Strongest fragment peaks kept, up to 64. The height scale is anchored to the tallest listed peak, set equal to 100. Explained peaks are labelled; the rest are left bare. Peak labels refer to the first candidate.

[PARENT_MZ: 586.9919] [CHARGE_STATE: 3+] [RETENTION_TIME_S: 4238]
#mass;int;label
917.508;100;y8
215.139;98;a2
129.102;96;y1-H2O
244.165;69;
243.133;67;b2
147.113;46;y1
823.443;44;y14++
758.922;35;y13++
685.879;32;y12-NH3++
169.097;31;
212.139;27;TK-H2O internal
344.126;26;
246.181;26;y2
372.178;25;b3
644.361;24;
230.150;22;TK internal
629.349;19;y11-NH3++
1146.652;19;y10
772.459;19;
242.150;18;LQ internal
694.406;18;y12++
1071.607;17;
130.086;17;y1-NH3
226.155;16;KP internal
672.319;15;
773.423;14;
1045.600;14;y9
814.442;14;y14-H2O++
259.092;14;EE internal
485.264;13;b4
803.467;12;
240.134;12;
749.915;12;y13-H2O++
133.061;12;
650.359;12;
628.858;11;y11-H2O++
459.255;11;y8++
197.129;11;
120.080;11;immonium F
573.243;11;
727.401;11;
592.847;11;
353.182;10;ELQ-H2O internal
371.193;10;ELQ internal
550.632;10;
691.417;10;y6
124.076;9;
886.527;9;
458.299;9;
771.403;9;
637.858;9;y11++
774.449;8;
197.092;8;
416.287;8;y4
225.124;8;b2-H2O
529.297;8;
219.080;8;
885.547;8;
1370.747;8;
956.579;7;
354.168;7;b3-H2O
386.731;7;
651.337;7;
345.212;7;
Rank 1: IEELQTKPEFQAVVK
Chance of being right: 0.99
PTMs: none
Molecular formula: C80H131N19O25
Matched intensity: 67%
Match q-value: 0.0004
Species: Dicentrarchus labrax
Peptide ends: one end was not made by the enzyme
Stretches of unproven order: P8-E9, F10-Q11, A12-V13

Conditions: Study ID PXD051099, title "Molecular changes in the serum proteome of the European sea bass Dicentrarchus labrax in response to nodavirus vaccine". Origin (species): Dicentrarchus labrax. Sample conditions: material: blood serum. The protein sample was treated with trypsin for digestion. The instrument was Orbitrap Exploris 480.